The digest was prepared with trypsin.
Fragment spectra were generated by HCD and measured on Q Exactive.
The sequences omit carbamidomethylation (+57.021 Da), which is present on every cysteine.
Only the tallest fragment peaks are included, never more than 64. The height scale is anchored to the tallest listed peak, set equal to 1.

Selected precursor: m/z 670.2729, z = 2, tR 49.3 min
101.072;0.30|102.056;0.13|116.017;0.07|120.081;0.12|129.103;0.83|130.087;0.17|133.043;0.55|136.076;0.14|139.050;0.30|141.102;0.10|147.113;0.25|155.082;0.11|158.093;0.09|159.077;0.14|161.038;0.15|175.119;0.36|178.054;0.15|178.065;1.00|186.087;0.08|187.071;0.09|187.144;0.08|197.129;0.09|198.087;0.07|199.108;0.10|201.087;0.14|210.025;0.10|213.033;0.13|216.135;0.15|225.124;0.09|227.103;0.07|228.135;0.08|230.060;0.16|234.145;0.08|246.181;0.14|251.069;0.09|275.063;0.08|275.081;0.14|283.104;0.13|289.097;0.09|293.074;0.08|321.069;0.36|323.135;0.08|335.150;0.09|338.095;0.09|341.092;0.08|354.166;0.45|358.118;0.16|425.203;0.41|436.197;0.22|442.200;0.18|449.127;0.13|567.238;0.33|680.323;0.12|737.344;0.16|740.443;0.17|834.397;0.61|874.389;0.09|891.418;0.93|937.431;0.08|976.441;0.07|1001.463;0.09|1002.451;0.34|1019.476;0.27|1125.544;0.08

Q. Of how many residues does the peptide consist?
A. It has 11 residues.

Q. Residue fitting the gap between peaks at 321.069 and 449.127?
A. The gap amounts to 128.058; the matching residue is glutamine (Q) at residue mass 128.059.

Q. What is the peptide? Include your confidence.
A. CCQGPGLMTCR 99%

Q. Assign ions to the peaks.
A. imm. Q 101.072, a1 133.043, y1-NH3 158.093, y1 175.119, a2 293.074, b2 321.069, y2 335.150, y3 436.197, b3 449.127, y4 567.238, y5 680.323, y6 737.344, y7 834.397, y8-NH3 874.389, y8 891.418, y9-H2O 1001.463, y9-NH3 1002.451, y9 1019.476

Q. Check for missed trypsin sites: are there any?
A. Missed sites: 0.